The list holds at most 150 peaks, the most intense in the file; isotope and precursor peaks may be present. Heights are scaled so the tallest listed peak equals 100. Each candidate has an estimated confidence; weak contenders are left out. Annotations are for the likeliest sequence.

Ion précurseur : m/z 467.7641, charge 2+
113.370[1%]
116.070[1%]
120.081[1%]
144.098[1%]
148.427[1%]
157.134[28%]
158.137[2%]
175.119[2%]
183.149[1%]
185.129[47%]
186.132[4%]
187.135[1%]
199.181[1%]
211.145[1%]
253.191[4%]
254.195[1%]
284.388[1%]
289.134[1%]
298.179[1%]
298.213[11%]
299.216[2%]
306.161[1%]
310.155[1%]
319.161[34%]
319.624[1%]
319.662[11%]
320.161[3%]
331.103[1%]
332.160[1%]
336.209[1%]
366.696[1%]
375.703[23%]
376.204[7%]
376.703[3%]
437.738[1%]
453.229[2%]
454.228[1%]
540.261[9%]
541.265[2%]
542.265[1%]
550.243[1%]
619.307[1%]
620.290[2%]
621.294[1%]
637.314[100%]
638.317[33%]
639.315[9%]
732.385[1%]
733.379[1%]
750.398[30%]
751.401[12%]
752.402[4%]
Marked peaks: 120.081 -> imm(F), 157.134 -> a2, 158.137 -> a2 isotope, 175.119 -> y1, 183.149 -> internal LP-CO, 185.129 -> b2, 186.132 -> b2 isotope, 187.135 -> b2 2nd isotope, 211.145 -> internal LP, 289.134 -> y2-NH3, 298.179 -> internal LPS, 298.213 -> b3, 299.216 -> b3 isotope, 306.161 -> y2, 310.155 -> y5-H2O 2+, 319.161 -> y5 2+, 319.662 -> y5 2+ isotope, 320.161 -> y5 2+ 2nd isotope, 332.160 -> internal PSF, 366.696 -> y6-H2O 2+, 375.703 -> y6 2+, 376.204 -> y6 2+ isotope, 376.703 -> y6 2+ 2nd isotope, 453.229 -> y3, 540.261 -> y4, 541.265 -> y4 isotope, 542.265 -> y4 2nd isotope, 619.307 -> y5-H2O, 620.290 -> y5-NH3, 621.294 -> y5-NH3 isotope, 637.314 -> y5, 638.317 -> y5 isotope, 639.315 -> y5 2nd isotope, 732.385 -> y6-H2O, 750.398 -> y6, 751.401 -> y6 isotope, 752.402 -> y6 2nd isotope
Matches:
1. AILPSFMR, confident
Elemental formula: C43H71N11O10S
Calculated mass: 933.5106 Da
Share of listed intensity explained: 98%
Order not shown by the fragments: A1-I2

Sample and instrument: Species sampled: Homo sapiens. Proteins were proteolysed with trypsin. Fragmentation type: HCD.